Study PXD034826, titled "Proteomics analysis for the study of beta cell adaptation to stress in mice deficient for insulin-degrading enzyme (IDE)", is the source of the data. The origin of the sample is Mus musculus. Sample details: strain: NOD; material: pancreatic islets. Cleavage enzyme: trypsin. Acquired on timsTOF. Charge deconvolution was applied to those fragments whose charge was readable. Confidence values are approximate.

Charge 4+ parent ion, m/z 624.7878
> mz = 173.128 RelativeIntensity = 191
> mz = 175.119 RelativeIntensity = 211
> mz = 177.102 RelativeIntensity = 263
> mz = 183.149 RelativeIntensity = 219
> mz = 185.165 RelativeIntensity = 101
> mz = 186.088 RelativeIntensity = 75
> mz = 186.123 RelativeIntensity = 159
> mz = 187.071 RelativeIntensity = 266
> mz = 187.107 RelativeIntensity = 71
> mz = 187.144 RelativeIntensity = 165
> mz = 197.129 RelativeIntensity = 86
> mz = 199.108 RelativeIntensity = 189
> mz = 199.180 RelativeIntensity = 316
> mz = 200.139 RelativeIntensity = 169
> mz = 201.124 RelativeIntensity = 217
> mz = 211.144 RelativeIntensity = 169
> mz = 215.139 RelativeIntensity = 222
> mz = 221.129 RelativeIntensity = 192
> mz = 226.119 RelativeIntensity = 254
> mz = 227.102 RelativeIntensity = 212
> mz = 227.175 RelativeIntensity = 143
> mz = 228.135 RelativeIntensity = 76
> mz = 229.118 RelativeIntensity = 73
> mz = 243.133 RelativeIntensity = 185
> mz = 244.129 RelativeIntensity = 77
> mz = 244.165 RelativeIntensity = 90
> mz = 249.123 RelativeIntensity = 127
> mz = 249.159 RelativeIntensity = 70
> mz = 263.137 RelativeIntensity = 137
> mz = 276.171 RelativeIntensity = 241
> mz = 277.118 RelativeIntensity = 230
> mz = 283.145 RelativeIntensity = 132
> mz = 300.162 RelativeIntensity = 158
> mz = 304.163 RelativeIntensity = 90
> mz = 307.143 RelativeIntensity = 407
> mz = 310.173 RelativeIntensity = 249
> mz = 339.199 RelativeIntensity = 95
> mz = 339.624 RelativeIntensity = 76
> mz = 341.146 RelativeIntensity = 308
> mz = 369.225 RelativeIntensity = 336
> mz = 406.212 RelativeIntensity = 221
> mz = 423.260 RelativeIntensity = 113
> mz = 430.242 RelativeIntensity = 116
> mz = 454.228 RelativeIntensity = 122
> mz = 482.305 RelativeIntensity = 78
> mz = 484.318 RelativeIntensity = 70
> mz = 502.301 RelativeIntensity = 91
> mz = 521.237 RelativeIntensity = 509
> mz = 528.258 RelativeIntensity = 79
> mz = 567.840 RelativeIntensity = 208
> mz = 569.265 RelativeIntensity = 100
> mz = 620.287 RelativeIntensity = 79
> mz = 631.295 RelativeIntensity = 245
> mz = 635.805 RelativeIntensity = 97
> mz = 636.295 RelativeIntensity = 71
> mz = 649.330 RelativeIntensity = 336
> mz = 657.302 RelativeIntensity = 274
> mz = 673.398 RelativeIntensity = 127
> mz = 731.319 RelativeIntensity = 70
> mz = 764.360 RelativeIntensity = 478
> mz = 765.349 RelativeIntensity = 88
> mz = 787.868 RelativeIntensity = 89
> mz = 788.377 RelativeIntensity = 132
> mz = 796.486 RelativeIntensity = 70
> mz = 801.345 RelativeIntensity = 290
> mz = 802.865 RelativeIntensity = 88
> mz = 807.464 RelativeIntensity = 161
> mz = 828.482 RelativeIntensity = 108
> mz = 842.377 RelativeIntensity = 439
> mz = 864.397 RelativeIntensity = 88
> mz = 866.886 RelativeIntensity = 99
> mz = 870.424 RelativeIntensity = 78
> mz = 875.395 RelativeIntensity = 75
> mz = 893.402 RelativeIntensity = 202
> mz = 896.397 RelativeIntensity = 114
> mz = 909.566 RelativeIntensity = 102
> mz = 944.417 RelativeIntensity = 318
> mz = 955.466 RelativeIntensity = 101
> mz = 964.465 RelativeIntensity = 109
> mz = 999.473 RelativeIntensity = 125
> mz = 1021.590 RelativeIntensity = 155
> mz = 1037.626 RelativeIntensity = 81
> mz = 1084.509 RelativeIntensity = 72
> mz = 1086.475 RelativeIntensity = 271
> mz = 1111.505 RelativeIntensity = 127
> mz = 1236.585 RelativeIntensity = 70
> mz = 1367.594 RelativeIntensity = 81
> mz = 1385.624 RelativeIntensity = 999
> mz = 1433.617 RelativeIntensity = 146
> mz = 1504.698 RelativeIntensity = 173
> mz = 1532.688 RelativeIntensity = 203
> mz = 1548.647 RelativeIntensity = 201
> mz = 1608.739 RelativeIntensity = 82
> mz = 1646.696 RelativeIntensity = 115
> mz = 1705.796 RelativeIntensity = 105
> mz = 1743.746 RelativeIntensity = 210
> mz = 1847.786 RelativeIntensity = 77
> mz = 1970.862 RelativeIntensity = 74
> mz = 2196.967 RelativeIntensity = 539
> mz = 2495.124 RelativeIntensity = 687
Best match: DAIPENLPPLTADFAEDKDVC(+57.02)K plus a calcium ion in place of two protons (+37.947 Da), site not determined
Estimated confidence: 90%
Peak assignments: 307.14 y2, 406.21 y3, 521.24 y4, 649.33 y5, 764.36 y6, 893.40 y7, 1111.51 y9, 1608.74 y14, 1705.80 y15, 569.27 y15^3, 2196.97 y19, 187.07 b2, 1385.62 b13, 1532.69 b14, 1847.79 b17, 875.40 y7-H2O, 1367.59 b13-H2O, 1086.48 b20-H2O^2, 1504.70 a14, 620.29 precursor-H2O^4